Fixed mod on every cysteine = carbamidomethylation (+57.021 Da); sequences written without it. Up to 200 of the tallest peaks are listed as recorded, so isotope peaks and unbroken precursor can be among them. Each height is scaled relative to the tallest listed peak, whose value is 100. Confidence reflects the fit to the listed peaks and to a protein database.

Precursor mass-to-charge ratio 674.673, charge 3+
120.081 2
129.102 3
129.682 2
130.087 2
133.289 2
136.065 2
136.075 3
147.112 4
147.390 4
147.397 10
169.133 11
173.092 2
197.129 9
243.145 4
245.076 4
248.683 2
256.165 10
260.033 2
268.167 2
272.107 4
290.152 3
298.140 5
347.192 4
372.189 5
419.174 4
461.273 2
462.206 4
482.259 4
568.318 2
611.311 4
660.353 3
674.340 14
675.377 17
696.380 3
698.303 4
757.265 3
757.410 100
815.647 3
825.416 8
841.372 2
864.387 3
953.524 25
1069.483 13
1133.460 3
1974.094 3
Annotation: y(1) +K = 147.112 | y(3) +AE = 347.192 | y(6) +AEI = 660.353 | y(7) +P = 757.410 | y(9) +PV = 953.524 | b(2) +NK = 243.145 | b(3) +E = 372.189 | b(5) +PV = 568.318 | b(7) +GA = 696.380 | b(8) +E = 825.416 | b(10) +DE = 1069.483 | y(1)-H2O = 129.102 | y(1)-NH3 = 130.087 | b(9)-NH3^2 = 462.206 | int. PV-CO = 169.133 | int. PV = 197.129 | int. ED = 245.076 | int. VPA = 268.167 | int. PAE = 298.140 | int. PAEIA = 482.259
Proposed peptide: NKEPVGAEDEPVPAEIAEK (0.99)
Mods: none | Elemental formula: C87H140N22O33 | Backbone bonds with an ion: 10 of 18 | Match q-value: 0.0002 | Protein: serine--tRNA ligase (LOC113505465, A0A7E5WV00) | Residues: 70-88 | Organism: Trichoplusia ni | Observed mass: 2020.997 Da

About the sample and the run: The study covers Spodoptera frugiperda and Trichoplusia ni. Protein cleavage by trypsin. Note that fragments of known charge are reported as if singly charged.